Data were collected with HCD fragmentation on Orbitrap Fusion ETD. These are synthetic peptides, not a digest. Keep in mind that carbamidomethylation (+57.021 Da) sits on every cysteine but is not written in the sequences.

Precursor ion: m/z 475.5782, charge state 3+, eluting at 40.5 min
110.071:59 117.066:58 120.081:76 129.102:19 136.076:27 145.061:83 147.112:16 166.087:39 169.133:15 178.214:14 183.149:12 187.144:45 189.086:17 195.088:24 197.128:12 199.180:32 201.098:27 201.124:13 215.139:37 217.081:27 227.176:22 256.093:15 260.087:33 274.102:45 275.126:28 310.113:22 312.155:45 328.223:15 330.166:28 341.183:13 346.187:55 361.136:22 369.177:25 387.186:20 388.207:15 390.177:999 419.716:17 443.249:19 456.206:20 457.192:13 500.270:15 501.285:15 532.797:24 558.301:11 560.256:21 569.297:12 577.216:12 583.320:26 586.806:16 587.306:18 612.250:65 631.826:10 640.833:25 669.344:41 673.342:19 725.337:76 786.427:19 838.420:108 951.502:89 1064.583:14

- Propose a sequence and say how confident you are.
  SGDTLLLLHHGDF (prob. 99%)

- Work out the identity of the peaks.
  110.071,imm(H)
117.066,a2
120.081,imm(F)
145.061,b2
166.087,y1
256.093,int. GDT-H2O
260.087,b3
274.102,int. GDT
310.113,int. HGD
312.155,int. DTL-H2O
328.223,int. TLL
330.166,int. DTL
361.136,b4
387.186,int. GDTL
388.207,int. LHH
419.716,y7 2+
443.249,int. DTLL
456.206,b5-H2O
532.797,y9 2+
569.297,b6-H2O
583.320,y10 2+
587.306,b6
612.250,y5
631.826,y11-H2O 2+
640.833,y11 2+
669.344,y12 2+
725.337,y6
838.420,y7
951.502,y8
1064.583,y9